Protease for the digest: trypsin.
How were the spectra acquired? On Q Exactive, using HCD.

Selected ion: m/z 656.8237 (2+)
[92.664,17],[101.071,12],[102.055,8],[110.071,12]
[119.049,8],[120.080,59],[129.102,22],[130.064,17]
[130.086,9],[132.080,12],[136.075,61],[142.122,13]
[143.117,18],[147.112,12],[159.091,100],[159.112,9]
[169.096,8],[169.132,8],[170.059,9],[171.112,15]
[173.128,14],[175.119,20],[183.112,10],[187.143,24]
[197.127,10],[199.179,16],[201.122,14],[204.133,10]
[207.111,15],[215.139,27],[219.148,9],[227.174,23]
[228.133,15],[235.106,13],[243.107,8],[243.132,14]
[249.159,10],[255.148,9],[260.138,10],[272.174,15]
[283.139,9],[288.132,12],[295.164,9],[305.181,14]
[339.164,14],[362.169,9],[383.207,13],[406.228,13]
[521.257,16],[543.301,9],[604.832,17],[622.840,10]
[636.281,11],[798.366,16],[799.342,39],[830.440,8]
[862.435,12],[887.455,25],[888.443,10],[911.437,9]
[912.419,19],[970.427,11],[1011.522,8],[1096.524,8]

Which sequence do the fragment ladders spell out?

For precursor m/z 656.8237 and charge 2+: neutral mass 1311.633 Da.

y series, read from the C-terminus, starting from water plus a proton (19.018):
y1 147.112: +128.094 = K
y2 204.133: +57.021 = G
y3 305.181: +101.048 = T
y4 406.228: +101.047 = T
y5 521.257: +115.029 = possibly D
y6 636.281: +115.024 = D
y7 799.342: +163.061 = Y
y8 912.419: +113.077 = L/I
From: last y ion; to: whole peptide (MH+); difference: 400.22 = a gap (residues unknown)

Partial sequence: <400.22>LYD<115.029>TTGK. L = Leu or Ile.

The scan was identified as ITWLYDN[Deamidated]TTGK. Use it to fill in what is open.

Gap 400.22 -> ITW (400.211)
Gap 115.029 -> N[Deamidated] (115.027)
The whole peptide comes to 1311.635 Da, against 1311.633 measured.

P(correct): 99%
Ion assignments: y1-H2O at 129.102, y1-NH3 at 130.086, immonium Y at 136.075, y1 at 147.112, immonium W at 159.091, a2 at 187.143, b2-H2O at 197.127, y2 at 204.133, b2 at 215.139, y3 at 305.181, b3-H2O at 383.207, y4 at 406.228, y5 at 521.257, y6 at 636.281, y7 at 799.342, y8 at 912.419